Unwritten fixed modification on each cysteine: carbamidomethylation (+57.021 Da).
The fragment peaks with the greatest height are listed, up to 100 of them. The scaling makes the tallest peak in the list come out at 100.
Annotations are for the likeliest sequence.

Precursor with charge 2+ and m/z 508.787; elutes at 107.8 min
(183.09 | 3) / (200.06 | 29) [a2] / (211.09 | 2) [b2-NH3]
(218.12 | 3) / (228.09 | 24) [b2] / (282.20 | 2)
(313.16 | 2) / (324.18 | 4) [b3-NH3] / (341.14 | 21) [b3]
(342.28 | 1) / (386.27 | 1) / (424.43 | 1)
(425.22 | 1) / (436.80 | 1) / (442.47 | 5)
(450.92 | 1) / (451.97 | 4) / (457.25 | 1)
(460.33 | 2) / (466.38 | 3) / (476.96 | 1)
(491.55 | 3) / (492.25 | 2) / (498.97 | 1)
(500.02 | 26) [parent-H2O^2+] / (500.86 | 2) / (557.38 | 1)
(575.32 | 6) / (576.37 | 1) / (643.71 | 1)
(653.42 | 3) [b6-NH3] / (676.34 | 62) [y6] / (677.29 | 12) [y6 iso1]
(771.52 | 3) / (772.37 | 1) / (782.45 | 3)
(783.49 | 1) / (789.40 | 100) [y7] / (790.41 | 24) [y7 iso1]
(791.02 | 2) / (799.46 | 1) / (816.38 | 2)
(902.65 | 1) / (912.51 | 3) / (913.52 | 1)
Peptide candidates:
  LNLDDVTVK (85%)
Mods: none
Bond coverage: 2 of 8
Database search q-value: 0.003
Protein's organism: Canis lupus
Neutral mass: 1015.559 Da
Order not fixed by the main ion series: L1-N2, D4-K9

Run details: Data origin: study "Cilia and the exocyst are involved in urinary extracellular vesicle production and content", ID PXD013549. Biological source: Canis lupus familiaris. Recorded for this sample: strain: MDCK; material: extracellular vesicles from conditioned medium; medium: MEM with 5% exosome-depleted FBS; extract: ultracentrifugation pellet, tryptic digest. Proteolysis: trypsin. The instrument in this experiment was LTQ Orbitrap Elite. The fragment scans are low resolution (about ±0.5 m/z).